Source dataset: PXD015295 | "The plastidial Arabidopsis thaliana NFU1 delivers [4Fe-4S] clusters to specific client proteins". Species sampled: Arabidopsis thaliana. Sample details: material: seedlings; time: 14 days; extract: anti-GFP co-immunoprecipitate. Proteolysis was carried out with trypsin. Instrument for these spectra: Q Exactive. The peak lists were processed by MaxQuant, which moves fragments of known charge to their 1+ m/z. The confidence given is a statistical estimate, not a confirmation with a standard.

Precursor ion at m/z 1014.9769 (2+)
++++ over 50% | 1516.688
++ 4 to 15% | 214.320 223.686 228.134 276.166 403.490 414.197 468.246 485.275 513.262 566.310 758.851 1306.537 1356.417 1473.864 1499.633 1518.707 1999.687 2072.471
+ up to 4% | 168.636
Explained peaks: 276.166 (y2), 1306.537 (y11), 1516.688 (y13), 758.851 (y13++), 414.197 (b4), 513.262 (b5), 1499.633 (y13-NH3), 228.134 (internal LN)
Candidates:
  ADLNVPLDDNQNITDDTR - tentative